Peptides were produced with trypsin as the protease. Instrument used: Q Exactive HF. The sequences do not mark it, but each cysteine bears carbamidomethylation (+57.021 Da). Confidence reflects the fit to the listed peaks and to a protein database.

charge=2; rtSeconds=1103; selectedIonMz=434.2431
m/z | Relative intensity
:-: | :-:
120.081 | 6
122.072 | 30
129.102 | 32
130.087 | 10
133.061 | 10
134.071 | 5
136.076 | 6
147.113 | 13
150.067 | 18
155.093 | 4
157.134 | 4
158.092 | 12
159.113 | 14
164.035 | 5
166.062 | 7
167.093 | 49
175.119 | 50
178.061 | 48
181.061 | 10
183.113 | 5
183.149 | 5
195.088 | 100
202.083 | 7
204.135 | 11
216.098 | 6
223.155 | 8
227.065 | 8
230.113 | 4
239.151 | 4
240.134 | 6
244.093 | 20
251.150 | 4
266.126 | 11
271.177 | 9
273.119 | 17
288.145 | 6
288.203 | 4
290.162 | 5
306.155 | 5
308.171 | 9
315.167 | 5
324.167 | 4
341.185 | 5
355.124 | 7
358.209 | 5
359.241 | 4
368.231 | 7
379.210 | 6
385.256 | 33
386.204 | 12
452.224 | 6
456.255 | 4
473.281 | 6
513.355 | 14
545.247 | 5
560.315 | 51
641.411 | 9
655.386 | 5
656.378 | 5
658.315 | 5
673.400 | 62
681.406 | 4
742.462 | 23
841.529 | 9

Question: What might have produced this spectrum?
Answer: GHLSNAIR, 99%

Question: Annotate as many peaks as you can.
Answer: y(1)-NH3 158.092, a(2) 167.093, y(1) 175.119, b(2) 195.088, internal SN 202.083, internal HL-CO 223.155, internal HL 251.150, y(2)-NH3 271.177, internal SNA 273.119, y(2) 288.203, b(3)-H2O 290.162, b(3) 308.171, internal LSN 315.167, y(3) 359.241, internal LSNA 386.204, internal HLSN 452.224, y(4)-NH3 456.255, y(4) 473.281, y(5) 560.315, y(6)-H2O 655.386, y(6)-NH3 656.378, y(6) 673.400

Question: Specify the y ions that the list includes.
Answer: y1, y2, y3, y4, y5 and y6.

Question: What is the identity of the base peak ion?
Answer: The peak at m/z 195.088 is b(2): the first 2 residues (GH), charge 1+.

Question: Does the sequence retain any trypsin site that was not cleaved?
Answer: Zero missed sites.